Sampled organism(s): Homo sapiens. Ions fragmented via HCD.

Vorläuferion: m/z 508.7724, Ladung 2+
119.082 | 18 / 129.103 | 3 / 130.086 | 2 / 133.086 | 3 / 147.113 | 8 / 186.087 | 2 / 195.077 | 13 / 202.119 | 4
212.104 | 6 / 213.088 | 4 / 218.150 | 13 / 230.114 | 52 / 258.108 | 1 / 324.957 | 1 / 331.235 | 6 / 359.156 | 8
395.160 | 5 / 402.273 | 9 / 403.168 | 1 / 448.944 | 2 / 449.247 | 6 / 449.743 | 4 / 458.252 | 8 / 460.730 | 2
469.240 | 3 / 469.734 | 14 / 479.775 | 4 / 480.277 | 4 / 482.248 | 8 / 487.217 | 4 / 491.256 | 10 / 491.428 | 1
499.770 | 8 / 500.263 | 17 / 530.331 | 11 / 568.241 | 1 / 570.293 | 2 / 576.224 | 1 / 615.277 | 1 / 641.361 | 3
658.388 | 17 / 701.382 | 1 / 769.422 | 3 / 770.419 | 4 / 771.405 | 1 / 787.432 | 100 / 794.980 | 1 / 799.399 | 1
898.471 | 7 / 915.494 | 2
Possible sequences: {"TQEQQALAK": "99%"}
Modified residues: none; Elemental formula: C42H73N13O16; Share of listed intensity explained: 75%; Bonds covered: 8 of 8; Source protein: Toll-like receptor 2 (TLR2, O60603); Organism: Homo sapiens
Identified fragments: y1-H2O+ (129.103), y1-NH3+ (130.086), y1+ (147.113), a2+ (202.119), b2-H2O+ (212.104), b2-NH3+ (213.088), y2+ (218.150), b2+ (230.114), int. QE (258.108), y3+ (331.235), b3+ (359.156), y4+ (402.273), y8-H2O++ (449.247), y8-NH3++ (449.743), y8++ (458.252), b4+ (487.217), precursor-H2O++ (499.770), precursor-NH3++ (500.263), y5+ (530.331), b5+ (615.277), y6-NH3+ (641.361), y6+ (658.388), y7-H2O+ (769.422), a7+ (771.405), y7+ (787.432), b7+ (799.399), y8-NH3+ (898.471), y8+ (915.494)